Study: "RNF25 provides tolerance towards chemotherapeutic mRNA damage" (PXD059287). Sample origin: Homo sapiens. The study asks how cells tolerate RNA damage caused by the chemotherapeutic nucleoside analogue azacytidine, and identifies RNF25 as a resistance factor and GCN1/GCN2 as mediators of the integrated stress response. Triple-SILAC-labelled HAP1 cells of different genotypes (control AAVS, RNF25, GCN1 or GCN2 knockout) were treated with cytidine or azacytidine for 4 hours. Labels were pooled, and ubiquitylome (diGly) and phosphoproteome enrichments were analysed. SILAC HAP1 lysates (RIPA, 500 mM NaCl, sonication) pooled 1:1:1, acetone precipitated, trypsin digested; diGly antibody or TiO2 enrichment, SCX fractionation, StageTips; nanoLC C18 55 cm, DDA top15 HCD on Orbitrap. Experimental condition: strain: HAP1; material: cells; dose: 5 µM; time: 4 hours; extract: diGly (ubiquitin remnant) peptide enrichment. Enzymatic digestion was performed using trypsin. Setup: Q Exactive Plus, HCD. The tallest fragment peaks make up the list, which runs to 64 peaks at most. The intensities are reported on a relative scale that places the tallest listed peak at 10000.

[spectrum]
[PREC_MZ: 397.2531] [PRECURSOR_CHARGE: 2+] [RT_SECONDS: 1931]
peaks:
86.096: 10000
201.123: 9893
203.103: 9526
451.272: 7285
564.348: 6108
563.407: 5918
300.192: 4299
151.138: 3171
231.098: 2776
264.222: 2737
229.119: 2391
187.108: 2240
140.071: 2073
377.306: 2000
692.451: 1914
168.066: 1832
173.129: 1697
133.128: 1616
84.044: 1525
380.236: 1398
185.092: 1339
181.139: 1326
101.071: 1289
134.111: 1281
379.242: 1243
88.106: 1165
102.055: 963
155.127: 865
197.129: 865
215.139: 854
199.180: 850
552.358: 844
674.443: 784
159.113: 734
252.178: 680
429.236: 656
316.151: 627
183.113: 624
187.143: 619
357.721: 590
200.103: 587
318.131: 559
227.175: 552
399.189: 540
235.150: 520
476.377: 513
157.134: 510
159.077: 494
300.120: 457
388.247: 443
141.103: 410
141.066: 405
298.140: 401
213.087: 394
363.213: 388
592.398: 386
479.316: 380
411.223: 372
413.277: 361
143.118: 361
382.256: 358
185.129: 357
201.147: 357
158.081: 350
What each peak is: 151.138 y(1)+; 264.222 y(2)+; 377.306 y(3)+; 476.377 y(4)+; 563.407 y(5)+; 692.451 y(6)+; 231.098 b(2)+; 318.131 b(3)+; 133.128 y(1)-H2O+; 134.111 y(1)-NH3+; 674.443 y(6)-H2O+; 213.087 b(2)-H2O+; 300.120 b(3)-H2O+; 399.189 b(4)-H2O+; 203.103 a(2)+; 388.247 parent-H2O++; 298.140 ESV-H2O internal; 300.192 SVL internal; 316.151 ESV internal; 413.277 SVLI internal; 429.236 ESVL internal; 84.044 imm(E-H2O); 86.096 imm(L/I); 102.055 imm(E)
Best match: TESVLIK(+4) [99%]
Mods: a SILAC label on K7; Elemental formula: C35H60[2H]4N8O12; Precursor error: +2.7 ppm; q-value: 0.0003; Source protein: Symplekin (SYMPK, Q92797); Location: 484-490; Species: Homo sapiens; Observed mass: 792.492 Da